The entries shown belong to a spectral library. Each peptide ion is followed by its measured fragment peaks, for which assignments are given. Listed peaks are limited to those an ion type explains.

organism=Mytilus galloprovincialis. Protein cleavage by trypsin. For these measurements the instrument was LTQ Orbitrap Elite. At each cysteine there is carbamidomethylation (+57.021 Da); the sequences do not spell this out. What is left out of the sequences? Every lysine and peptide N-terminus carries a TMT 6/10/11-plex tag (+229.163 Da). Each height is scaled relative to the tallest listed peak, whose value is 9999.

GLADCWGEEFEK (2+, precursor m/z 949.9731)
120.080 ... 403 Imm-F
133.043 ... 344 Imm-C(cam)
159.091 ... 315 Imm-W
230.170 ... 9999 whole tag
259.197 ... 916 a1
287.192 ... 2923 b1
372.281 ... 2238 a2
376.275 ... 2487 y1
400.276 ... 2496 b2
443.317 ... 419 a3
471.313 ... 1006 b3
505.318 ... 774 y2
586.340 ... 5528 b4
652.388 ... 1289 y3
718.374 ... 1278 a5
746.366 ... 1948 b5
763.418 ... 429 y4-18
781.427 ... 283 y4
904.453 ... 917 a6
932.446 ... 709 b6
967.492 ... 1871 y6
989.471 ... 329 b7
1090.513 ... 616 a8
1118.520 ... 889 b8
1153.558 ... 378 y7
1219.553 ... 381 a9
1247.547 ... 1188 b9
Estimated confidence: near certain

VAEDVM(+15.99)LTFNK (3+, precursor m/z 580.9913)
120.081 ... 1341 Imm-F
230.170 ... 4794 whole tag
301.244 ... 730 a1
329.240 ... 554 b1
376.276 ... 2059 y1
490.318 ... 2519 y2
529.316 ... 725 b3
637.389 ... 2129 y3
644.345 ... 9999 b4
715.417 ... 457 a5
738.431 ... 1219 y4
743.413 ... 3767 b5
826.448 ... 735 b6-64
890.447 ... 705 b6
Estimated confidence: near certain